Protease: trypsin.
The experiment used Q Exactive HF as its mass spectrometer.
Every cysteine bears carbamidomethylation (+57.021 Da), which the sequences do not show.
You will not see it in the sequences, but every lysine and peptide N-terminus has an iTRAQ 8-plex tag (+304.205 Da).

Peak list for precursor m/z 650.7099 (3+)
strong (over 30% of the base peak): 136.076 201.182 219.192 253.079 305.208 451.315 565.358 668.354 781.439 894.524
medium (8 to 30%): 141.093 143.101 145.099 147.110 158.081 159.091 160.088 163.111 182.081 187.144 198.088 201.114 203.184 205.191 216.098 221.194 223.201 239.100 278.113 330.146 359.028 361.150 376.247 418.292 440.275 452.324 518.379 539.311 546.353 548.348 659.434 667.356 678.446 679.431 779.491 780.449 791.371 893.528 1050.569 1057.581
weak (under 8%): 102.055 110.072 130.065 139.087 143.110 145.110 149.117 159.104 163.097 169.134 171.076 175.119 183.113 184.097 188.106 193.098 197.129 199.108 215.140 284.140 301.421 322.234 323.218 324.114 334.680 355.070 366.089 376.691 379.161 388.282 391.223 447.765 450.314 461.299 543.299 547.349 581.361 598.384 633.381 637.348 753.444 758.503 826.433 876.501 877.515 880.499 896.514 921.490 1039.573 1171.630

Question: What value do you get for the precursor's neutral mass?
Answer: 1949.108 Da, which is the difference m/z − 1.00728 multiplied by 3.

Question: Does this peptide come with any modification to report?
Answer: No, none to report.

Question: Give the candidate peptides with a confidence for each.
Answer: AYEIIYNTLNK (confidence 0.99)

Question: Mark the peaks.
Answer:
immonium E 102.055
immonium Y 136.076
int(TL-CO) 187.144
int(TL-H2O) 197.129
int(NT-H2O) 198.088
int(TL) 215.140
int(NT) 216.098
int(YN) 278.113
int(YNT-H2O) 361.150
b1 376.247
int(YNT) 379.161
y1 451.315
b2 539.311
y2-H2O 547.349
y2 565.358
y8-NH3++ 633.381
b3 668.354
y3 678.446
a4 753.444
y4 779.491
b4 781.439
b5-H2O 876.501
y5 893.528
b5 894.524
b6-H2O 1039.573
b6 1057.581
b7 1171.630

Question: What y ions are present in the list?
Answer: y1, y2, y3, y4 and y5.

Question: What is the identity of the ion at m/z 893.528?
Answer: Peak at m/z 893.528, assigned y5: the last 5 residues (NTLNK), charge 1+.

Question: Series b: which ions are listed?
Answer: b1, b2, b3, b4, b5, b6 and b7.